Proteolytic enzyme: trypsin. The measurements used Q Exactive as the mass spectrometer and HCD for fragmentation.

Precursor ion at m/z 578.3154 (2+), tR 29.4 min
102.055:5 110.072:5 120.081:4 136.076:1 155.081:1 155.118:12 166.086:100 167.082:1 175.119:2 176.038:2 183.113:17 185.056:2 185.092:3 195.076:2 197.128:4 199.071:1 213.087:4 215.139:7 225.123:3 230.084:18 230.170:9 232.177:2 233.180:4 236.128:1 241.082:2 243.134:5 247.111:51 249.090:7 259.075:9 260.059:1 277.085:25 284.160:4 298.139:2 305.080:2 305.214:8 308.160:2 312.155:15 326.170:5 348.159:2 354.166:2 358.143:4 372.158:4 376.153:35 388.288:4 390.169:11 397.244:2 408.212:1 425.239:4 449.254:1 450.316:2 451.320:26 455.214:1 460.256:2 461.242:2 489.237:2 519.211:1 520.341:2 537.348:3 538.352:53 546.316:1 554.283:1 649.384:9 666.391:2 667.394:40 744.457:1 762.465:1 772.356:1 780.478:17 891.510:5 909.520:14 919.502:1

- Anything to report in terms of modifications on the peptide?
  Yes. What should be reported: oxidation on M2 and a TMTpro tag on K7.

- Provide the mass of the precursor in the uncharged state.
  1154.616 Da, calculated as (m/z − 1.00728) × 2.

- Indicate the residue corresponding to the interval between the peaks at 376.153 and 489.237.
  The match is leucine or isoleucine (L/I): gap 113.084, residue mass 113.084.

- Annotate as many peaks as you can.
  538.352 y2, 247.111 b2, 667.394 y3, 376.153 b3, 451.320 y1, 277.085 int. M[Oxidation]E, 183.113 b2-64, 780.478 y4, 312.155 b3-64, 909.520 y5, 390.169 int. M[Oxidation]EL, 649.384 y3-18, 259.075 int. M[Oxidation]E-18, 305.214 whole tag, 215.139 int. EL-28, 249.090 int. M[Oxidation]E-28, 102.055 imm E, 891.510 y5-18, 243.134 int. EL, 425.239 b4-64, 358.143 b3-18, 372.158 int. M[Oxidation]EL-18, 225.123 int. EL-18, 461.242 a4, 520.341 y2-18, 489.237 b4, 348.159 a3, 762.465 y4-18, 546.316 p-64(2+), 554.283 b5-64, 519.211 int. M[Oxidation]ELE

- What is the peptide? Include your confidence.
  VM[Oxidation]ELESK[TMTpro]
P(correct): 99%